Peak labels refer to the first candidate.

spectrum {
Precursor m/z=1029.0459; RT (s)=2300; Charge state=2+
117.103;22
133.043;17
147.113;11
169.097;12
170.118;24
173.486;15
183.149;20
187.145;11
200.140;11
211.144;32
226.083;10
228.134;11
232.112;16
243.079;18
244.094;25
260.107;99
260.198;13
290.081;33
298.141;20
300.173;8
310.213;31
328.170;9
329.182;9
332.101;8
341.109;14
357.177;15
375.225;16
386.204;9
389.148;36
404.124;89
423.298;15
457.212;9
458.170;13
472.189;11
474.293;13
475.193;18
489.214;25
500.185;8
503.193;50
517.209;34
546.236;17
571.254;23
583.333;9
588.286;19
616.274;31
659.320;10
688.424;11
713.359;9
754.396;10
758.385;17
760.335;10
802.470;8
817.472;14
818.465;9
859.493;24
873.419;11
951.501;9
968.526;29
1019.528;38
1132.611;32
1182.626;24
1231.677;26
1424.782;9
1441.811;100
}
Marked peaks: y1 +K 147.113 | y2 +I 260.198 | y3 +D 375.225 | y4 +V 474.293 | y5 +K(+86.04) 688.424 | y6 +N 802.470 | y7 +G 859.493 | y8 +C(+57.02) 1019.528 | y9 +L 1132.611 | y10 +V 1231.677 | y12 +PI 1441.811 | b2 +VC(+57.02) 260.107 | b3 +E 389.148 | b4 +N 503.193 | b5 +I 616.274 | y12-NH3 1424.782 | a2 232.112 | a5 588.286 | internal-PIV 310.213 | internal-C(+57.02)GN 332.101 | internal-ENI 357.177 | internal-GNK(+86.04) 386.204 | internal-C(+57.02)EN 404.124 | internal-IPIV 423.298 | internal-C(+57.02)ENI 517.209 | internal-C(+57.02)GNK(+86.04) 546.236 | imm C(cam) 133.043
Peptide: VC(+57.02)ENIPIVLC(+57.02)GNK(+86.04)VDIK
Estimated probability: 0.90
Mods: carbamidomethylation on C2, carbamidomethylation on C10 and hydroxyisobutyrylation on K13 | Formula: C89H153N23O28S2 | Bond coverage: 14 of 16 | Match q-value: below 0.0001 | From protein: GTP-binding nuclear protein Ran (Ran, P62827) | Residues: 111-127 | Species: Mus musculus | Residues whose order the peaks leave open: V1-C2, P6-I7

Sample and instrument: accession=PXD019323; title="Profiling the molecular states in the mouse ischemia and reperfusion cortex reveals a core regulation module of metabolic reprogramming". The sample derives from Mus musculus. Proteins were cut into peptides with trypsin. Instrument = Q Exactive Plus; fragmentation = HCD.